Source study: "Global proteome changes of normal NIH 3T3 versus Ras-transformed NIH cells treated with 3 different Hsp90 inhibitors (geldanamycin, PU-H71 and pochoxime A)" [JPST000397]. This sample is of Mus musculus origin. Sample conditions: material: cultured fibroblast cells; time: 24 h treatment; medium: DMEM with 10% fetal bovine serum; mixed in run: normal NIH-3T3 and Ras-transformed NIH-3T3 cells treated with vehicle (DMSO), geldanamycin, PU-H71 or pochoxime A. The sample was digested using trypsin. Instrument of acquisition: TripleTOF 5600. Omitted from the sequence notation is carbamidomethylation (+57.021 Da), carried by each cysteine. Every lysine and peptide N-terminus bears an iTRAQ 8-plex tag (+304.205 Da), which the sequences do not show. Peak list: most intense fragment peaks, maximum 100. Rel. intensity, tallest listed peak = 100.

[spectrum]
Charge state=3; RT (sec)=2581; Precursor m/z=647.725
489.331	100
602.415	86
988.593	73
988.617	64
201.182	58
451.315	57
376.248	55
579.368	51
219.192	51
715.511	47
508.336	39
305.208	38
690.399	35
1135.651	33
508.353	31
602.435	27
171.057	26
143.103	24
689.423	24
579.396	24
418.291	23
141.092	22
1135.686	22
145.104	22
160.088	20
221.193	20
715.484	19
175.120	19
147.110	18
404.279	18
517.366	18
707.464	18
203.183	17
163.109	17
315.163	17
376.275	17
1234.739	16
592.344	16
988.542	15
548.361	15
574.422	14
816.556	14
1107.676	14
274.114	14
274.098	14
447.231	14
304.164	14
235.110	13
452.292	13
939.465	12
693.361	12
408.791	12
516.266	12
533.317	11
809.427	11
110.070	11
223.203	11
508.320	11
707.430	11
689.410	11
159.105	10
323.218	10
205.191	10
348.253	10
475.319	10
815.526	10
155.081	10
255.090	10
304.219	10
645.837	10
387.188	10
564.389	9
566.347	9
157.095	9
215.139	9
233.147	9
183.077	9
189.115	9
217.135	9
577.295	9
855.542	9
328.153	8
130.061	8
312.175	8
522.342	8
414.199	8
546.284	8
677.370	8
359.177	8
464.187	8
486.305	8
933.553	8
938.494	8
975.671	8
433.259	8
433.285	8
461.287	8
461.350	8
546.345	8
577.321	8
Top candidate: ALLLTGDFVQAGK - confident
Molecular formula: C75[13C]14H149N21[15N]2O24
Matched intensity: 33%
Bonds covered: 10 of 12
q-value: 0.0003
From protein: Large ribosomal subunit protein mL46 (Mrpl46, Q9EQI8)
Location: 234-246
Species: Mus musculus
Residues the ladder does not order: L4-T5, G6-D7
Peaks accounted for: {"348.253": "a1", "376.248": "b1", "387.188": "internal LTGD", "451.315": "y1", "489.331": "b2", "508.336": "y2", "574.422": "a3", "579.368": "y3", "602.415": "b3", "689.423": "y4-18", "690.399": "y4-17", "707.430": "y4", "816.556": "b5", "855.542": "b6-18", "988.593": "b7", "1135.651": "b8", "1234.739": "b9"}